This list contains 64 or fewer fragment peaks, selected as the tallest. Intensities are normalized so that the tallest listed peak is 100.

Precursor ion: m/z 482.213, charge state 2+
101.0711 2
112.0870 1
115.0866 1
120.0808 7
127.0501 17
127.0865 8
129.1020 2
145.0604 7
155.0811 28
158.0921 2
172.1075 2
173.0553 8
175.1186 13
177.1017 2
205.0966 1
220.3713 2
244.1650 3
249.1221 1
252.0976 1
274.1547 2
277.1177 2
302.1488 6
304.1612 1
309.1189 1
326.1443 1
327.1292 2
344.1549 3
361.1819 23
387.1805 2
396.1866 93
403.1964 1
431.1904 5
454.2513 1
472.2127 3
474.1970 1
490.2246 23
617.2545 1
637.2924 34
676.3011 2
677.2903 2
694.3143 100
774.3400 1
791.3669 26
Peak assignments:
| m/z | ion |
|---|---|
| 112.09 | immonium R-NH3 |
| 120.08 | immonium F |
| 127.09 | internal-PG-CO |
| 145.06 | a2 |
| 155.08 | internal-PG |
| 158.09 | y1-NH3 |
| 173.06 | b2 |
| 175.12 | y1 |
| 177.10 | internal-GF-CO |
| 205.10 | internal-GF |
| 249.12 | internal-FE-CO |
| 252.10 | b3-H2O |
| 277.12 | internal-FE |
| 302.15 | internal-PGF |
| 304.16 | y2 |
| 309.12 | b4-H2O |
| 327.13 | b4 |
| 344.15 | y3-NH3 |
| 361.18 | y3 |
| 387.18 | y7-H2O^2 |
| 396.19 | y7^2 |
| 431.19 | internal-PGFE |
| 472.21 | y4-H2O |
| 474.20 | b5 |
| 490.22 | y4 |
| 617.25 | internal-PGFEGE |
| 637.29 | y5 |
| 676.30 | y6-H2O |
| 677.29 | y6-NH3 |
| 694.31 | y6 |
| 774.34 | y7-NH3 |
| 791.37 | y7 |
Sequence: GDPGFEGER (99%)
PTMs: none
Molecular formula: C40H58N12O16
Monoisotopic mass: 962.4094 Da
Intensity explained: 92%
Bonds covered: 7 of 8
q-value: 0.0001
Source protein: Collagen alpha-1(VI) chain (COL6A1, P12109)
Stretches of unproven order: G1-D2

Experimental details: This sample is of Homo sapiens origin. Enzyme: trypsin. Tandem mass spectra were obtained on Q Exactive HF by means of HCD fragmentation.